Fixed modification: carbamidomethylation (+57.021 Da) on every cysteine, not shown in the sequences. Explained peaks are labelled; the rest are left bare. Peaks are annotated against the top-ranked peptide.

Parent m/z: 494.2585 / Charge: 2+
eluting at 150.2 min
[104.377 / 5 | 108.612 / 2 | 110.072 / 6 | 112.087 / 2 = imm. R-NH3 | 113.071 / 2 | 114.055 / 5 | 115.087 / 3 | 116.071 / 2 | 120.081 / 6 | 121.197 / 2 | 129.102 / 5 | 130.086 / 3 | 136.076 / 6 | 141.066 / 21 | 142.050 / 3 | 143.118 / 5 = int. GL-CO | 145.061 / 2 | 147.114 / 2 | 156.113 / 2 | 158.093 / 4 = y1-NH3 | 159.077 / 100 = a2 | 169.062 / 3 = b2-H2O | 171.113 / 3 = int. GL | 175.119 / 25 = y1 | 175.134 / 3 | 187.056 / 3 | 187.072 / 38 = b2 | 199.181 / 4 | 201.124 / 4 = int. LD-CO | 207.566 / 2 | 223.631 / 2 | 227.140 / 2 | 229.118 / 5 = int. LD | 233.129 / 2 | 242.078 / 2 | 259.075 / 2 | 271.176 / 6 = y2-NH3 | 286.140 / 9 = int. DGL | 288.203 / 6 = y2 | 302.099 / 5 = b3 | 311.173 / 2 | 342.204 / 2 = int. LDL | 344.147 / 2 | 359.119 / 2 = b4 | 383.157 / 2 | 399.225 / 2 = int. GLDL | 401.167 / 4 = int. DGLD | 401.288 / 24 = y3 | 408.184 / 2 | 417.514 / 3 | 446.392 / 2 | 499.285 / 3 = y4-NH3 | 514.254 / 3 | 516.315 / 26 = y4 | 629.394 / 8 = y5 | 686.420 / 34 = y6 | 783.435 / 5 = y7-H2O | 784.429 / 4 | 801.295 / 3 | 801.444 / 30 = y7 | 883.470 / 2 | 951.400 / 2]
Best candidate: DADGLDLIR
Match probability: 99%
Error: -0.8 ppm | Protein: Threonine--tRNA ligase (thrS, Q7WKF7) | Measured neutral mass: 986.502 Da | Residues the ladder does not order: D1-A2

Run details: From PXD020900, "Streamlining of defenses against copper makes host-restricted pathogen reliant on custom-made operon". Sampled organism(s): Bordetella bronchiseptica. Experimental condition: material: cells; medium: Stainer-Scholte medium. Digestion of the proteins employed trypsin. Measurements were performed with Q Exactive as the instrument.